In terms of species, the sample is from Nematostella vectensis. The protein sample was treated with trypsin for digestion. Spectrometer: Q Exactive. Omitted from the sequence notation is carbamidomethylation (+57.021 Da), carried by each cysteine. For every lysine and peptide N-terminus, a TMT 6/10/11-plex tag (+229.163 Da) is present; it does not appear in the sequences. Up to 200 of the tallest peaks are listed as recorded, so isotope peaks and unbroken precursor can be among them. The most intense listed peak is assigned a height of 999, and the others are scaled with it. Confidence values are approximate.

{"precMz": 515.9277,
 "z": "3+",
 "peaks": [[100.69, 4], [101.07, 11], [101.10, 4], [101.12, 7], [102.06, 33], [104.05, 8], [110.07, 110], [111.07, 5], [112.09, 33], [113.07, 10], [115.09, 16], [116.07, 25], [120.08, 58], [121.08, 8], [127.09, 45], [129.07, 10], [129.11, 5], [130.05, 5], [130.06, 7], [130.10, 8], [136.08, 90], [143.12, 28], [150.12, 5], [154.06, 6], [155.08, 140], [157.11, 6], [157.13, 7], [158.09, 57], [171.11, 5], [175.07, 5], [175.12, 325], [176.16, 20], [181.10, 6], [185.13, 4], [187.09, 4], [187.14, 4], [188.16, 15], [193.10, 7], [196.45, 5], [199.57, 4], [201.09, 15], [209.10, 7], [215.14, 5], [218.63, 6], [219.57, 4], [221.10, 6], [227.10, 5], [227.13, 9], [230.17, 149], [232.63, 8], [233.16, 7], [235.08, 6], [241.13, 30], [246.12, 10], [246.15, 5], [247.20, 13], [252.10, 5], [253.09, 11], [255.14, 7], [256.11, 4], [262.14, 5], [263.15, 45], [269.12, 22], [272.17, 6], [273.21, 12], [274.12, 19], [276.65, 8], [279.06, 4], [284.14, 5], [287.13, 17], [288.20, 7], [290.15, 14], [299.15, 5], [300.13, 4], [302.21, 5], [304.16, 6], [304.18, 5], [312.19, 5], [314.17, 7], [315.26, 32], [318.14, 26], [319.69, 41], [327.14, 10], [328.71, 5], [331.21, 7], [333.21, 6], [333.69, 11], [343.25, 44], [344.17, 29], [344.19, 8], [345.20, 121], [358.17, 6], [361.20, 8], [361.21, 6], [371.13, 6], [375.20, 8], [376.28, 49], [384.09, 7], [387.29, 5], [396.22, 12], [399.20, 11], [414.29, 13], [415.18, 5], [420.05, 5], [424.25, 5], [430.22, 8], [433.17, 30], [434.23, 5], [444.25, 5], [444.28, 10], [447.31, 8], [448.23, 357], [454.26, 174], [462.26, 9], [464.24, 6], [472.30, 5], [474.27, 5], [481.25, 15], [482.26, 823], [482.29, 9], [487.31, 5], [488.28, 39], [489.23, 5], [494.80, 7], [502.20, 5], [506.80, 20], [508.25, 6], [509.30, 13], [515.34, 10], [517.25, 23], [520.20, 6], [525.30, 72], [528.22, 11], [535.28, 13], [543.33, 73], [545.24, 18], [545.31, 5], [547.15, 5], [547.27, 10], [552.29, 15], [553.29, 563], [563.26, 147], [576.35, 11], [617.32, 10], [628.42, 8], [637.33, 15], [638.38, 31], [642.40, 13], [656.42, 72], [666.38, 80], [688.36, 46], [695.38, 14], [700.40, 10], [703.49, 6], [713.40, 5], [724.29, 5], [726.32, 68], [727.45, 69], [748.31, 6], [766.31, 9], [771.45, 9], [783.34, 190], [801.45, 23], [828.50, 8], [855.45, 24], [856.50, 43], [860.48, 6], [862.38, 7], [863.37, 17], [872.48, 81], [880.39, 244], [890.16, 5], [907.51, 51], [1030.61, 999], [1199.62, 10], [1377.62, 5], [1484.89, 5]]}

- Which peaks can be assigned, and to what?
  110.07 -> Imm-H, 111.07 -> Imm-H 13C, 112.09 -> Imm-R-NH3, 127.09 -> PG-CO internal, 129.11 -> Imm-R, 136.08 -> Imm-Y, 155.08 -> PG internal, 157.11 -> y1-H2O, 157.13 -> AL-CO internal, 158.09 -> y1-NH3, 175.12 -> y1, 185.13 -> AL internal, 209.10 -> HA internal, 230.17 -> cleaved tag, 232.63 -> b2-H2O++, 246.12 -> SW-CO internal, 256.11 -> SW-H2O internal, 274.12 -> SW internal, 318.14 -> PGY internal, 333.69 -> b4++, 344.17 -> y2-NH3, 345.20 -> b1, 361.20 -> y2, 430.22 -> y3-H2O, 433.17 -> PGYN[+0.9840] internal, 448.23 -> y3, 454.26 -> a2, 464.24 -> b2-H2O, 482.26 -> b2, 520.20 -> PGYN[+0.9840]S internal, 525.30 -> a3, 535.28 -> b3-H2O, 545.24 -> y4-H2O, 553.29 -> b3, 563.26 -> y4, 638.38 -> a4, 666.38 -> b4, 726.32 -> y5, 766.31 -> y6-NH3, 783.34 -> y6, 862.38 -> y7-H2O, 863.37 -> y7-NH3, 880.39 -> y7

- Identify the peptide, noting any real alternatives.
  DHALPGYN[+0.9840]SWR
Certainty: 0.99

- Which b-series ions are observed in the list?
  b1, b2, b3 and b4.

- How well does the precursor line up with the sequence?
  The calculated m/z equals 515.9264; accordingly, the error equals +2.4 ppm.

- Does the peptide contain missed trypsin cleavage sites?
  Missed sites: 0.